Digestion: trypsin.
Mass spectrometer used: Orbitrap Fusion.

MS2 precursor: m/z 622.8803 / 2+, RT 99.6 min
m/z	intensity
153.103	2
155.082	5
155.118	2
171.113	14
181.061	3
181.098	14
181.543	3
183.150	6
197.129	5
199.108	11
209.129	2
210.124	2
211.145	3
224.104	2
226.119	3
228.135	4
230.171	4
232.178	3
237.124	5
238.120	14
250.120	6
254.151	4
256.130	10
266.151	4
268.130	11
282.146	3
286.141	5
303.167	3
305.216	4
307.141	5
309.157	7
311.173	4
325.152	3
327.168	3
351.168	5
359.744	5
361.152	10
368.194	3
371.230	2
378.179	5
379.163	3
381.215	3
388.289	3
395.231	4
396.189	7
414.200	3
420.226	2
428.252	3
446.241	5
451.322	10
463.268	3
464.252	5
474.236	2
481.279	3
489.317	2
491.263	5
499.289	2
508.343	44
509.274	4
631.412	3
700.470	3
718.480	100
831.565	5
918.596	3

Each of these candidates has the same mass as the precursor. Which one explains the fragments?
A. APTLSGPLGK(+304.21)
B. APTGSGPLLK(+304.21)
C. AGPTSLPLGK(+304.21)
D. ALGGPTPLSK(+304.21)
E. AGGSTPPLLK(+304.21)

(C)
The b and y ion matches total 3 for A, 5 for B, 8 for C, 1 for D and 1 for E.

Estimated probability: 99%
Fragment ions:
718.480  y4
508.343  y2
171.113  int. LG
238.120  int. GPT-18
181.098  int. PT-18
199.108  int. PT
268.130  int. PTS-18
256.130  int. GPT
451.322  y1
396.189  b5-18
309.157  b4-18
183.150  int. LP-28
831.565  y5
155.082  int. GP
286.141  int. PTS
509.274  b6-18
305.216  intact tag
226.119  b3
700.470  y4-18
327.168  b4
414.200  b5
211.145  int. LP
918.596  y6